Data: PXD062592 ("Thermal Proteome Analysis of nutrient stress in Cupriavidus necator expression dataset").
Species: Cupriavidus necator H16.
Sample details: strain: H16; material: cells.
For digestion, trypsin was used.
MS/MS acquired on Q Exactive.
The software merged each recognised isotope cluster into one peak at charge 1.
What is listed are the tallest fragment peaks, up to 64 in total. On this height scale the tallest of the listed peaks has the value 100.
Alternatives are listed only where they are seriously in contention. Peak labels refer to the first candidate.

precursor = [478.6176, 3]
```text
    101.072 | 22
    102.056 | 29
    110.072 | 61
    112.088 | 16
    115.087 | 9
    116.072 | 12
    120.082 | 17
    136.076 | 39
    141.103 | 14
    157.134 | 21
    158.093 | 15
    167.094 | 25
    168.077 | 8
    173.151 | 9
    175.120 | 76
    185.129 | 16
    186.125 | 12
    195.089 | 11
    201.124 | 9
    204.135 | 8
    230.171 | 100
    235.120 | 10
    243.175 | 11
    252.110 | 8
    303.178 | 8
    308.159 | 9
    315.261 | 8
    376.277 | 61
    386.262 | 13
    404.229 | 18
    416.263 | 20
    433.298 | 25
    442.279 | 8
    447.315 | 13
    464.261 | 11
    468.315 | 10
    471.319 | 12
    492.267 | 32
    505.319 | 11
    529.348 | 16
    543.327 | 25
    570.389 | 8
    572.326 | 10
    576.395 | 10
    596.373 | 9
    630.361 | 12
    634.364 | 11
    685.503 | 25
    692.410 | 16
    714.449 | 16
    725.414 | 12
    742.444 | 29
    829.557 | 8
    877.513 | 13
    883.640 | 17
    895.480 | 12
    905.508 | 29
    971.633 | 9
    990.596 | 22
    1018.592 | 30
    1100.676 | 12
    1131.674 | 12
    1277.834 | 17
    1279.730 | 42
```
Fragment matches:
y1+ +R: 175.120
y2+ +Q: 303.178
y3+ +L: 416.263
y4+ +I: 529.348
y5+ +Y: 692.410
b2++ +(tmt)-VR: 243.175
b4+ +QE: 742.444
b5+ +Y: 905.508
b6+ +I: 1018.592
b7+ +L: 1131.674
y1-NH3+: 158.093
b2-NH3+: 468.315
b3-NH3+: 596.373
b4-NH3+: 725.414
a4+: 714.449
a5+: 877.513
a6+: 990.596
Imm-Q: 101.072
Imm-E: 102.056
Imm-R-NH3: 112.088
Imm-Y: 136.076
tag ion: 230.171
ID: (tmt)-VRQEYILQR - 99%
Formula: C61[13C]4H109N18[15N]O17
Theoretical neutral mass: 1432.8353 Da
Stretches of unproven order: V1-R2, Q3-E4